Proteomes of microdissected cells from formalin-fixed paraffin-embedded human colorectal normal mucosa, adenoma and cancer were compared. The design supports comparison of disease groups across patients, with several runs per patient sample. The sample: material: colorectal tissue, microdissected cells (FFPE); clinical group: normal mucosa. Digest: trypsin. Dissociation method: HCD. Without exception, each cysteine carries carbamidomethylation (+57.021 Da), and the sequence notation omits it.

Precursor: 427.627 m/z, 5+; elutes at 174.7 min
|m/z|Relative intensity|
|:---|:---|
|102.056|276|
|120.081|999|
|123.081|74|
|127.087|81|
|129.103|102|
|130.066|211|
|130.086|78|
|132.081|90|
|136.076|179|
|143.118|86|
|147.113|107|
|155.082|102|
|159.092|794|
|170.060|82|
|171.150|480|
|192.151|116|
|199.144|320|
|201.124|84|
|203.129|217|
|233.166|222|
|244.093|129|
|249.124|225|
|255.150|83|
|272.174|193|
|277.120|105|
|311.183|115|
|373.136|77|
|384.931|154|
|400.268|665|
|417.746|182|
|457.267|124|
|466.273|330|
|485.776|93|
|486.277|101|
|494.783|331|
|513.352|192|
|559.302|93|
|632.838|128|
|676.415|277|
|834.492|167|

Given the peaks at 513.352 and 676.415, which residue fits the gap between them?
Gap: 163.063 | Match: tyrosine (Y) | Residue mass: 163.063

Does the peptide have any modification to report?
No modifications to list.

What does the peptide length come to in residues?
Number of residues: 19.

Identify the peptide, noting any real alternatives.
VVAGDEWLFEGPGTYIPRK (prob. 99%)

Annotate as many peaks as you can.
immonium F = 120.081, immonium W = 159.092, y3 = 400.268, a2 = 171.150, y9^2 = 494.783, y8^2 = 466.273, b2 = 199.144, y5 = 676.415, immonium E = 102.056, FE-28 internal = 249.124, y4 = 513.352, y7^2 = 417.746, immonium Y = 136.076, y7 = 834.492, AGD internal = 244.093, y11^2 = 632.838, y8-18^2 = 457.267, y8^3 = 311.183, y1 = 147.113, FE internal = 277.120, GP internal = 155.082, y1-18 = 129.103, y9-18^2+i = 486.277, y10^2 = 559.302, y9-18^2 = 485.776, GP-28 internal = 127.087, y1-17 = 130.086, AGDE internal = 373.136